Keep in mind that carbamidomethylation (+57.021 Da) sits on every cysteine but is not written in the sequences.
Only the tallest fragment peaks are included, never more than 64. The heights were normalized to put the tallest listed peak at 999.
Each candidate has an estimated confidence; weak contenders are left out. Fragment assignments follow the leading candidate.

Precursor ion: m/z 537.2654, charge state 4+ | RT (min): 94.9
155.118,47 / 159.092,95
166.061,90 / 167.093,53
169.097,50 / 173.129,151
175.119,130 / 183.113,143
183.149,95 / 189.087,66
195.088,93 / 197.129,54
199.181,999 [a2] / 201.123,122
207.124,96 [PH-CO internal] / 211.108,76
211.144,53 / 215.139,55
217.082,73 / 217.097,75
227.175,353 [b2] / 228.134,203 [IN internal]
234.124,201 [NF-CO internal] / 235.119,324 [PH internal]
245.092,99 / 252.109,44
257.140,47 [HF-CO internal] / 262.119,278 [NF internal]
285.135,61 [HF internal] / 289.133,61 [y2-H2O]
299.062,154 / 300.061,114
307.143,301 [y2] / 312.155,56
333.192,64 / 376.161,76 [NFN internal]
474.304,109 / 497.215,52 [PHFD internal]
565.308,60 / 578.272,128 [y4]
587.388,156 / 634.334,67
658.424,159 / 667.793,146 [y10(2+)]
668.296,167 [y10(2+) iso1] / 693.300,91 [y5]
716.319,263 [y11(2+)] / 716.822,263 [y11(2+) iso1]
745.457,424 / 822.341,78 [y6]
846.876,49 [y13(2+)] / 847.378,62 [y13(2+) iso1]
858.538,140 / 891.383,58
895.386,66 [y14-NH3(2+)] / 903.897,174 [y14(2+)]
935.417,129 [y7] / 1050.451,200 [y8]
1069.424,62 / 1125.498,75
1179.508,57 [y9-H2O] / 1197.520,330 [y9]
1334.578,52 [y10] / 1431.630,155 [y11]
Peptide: ILINFNPHFDLEDRDCK
Probability correct: 99%
Also possible: none in contention
Modified residues: only the fixed ones
Share of listed intensity explained: 62%
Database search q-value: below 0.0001
Probable co-eluting peptide: DTLSAISLVR/2 at m/z 537.81, with y1 175.119, b2 217.082, y4 474.304, y5 587.388, y6 658.424, y7 745.457, y8 858.538

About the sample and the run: The sample originates from Dicentrarchus labrax. Recorded for this sample: material: liver; time: 85 days of feeding. Digestion was done with trypsin. These spectra were measured on Q Exactive.